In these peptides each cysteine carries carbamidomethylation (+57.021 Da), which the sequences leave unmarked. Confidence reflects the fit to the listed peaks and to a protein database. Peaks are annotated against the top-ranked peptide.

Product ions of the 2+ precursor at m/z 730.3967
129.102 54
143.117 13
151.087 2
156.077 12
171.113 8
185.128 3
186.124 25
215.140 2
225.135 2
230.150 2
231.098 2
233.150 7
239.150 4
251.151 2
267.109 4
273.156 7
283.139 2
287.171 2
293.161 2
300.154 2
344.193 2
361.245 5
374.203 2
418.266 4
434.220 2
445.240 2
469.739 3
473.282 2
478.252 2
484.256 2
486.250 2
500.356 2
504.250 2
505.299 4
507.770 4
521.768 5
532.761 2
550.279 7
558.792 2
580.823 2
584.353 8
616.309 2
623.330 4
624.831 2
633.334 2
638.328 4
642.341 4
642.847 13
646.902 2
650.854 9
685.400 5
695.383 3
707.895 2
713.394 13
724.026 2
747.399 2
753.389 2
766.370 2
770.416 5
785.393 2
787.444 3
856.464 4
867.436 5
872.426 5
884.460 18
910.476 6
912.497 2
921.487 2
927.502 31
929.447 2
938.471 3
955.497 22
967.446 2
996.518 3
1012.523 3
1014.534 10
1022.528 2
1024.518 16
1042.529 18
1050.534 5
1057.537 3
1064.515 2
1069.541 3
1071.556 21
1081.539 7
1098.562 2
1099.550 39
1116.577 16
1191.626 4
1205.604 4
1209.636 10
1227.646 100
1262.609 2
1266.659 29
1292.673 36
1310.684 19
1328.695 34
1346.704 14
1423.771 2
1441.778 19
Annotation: 233.150 = y2 +TL, 361.245 = y3 +K, 418.266 = y4 +G, 505.299 = y5 +S, 747.399 = y8 +GNA, 374.203 = y8++, 580.823 = y11++ +RKE, 171.113 = b2 +AV, 300.154 = b3 +E, 584.353 = b5 +RK, 713.394 = b6 +E, 770.416 = b7 +G, 884.460 = b8 +N, 955.497 = b9 +A, 478.252 = b9++, 1042.529 = b10 +S, 521.768 = b10++, 1099.550 = b11 +G, 550.279 = b11++, 1227.646 = b12 +K, 1328.695 = b13 +T, 215.140 = y2-H2O, 695.383 = b6-H2O, 753.389 = b7-NH3, 867.436 = b8-NH3, 434.220 = b8-NH3++, 938.471 = b9-NH3, 469.739 = b9-NH3++, 1024.518 = b10-H2O, 1081.539 = b11-H2O, 1209.636 = b12-H2O, 1310.684 = b13-H2O, 143.117 = a2, 685.400 = a6, 856.464 = a8, 927.502 = a9, 1014.534 = a10, 1071.556 = a11, 186.124 = int(GK), 230.150 = int(KT), 273.156 = int(SGK), 287.171 = int(GKT), 344.193 = int(ASGK)
Peptide matches:
1) AVERKEGNASGKTL (confidence 0.99)
Modifications: none | Chemical formula: C60H106N20O22 | Precursor error: -0.1 ppm | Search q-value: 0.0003 | From protein: Elongation factor 1-alpha (eef-1A.1, P53013) | Position in protein: 215-228 | Stretches of unproven order: A1-V2, R4-K5

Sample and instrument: Origin (species): Caenorhabditis elegans. Recorded for this sample: strain: syp-4::ha(ie29); gfp::cosa-1(meIs8); genotype: HA-tagged SYP-4, GFP-tagged COSA-1; material: meiotic nuclei from germline; time: young adult (48 hours after L1); medium: peptone-enriched nematode growth medium with E. coli OP50; treatment: bait: anti-HA antibody (SYP-4::HA); extract: anti-HA immunoprecipitation, in-gel digestion. Digested with chymotrypsin.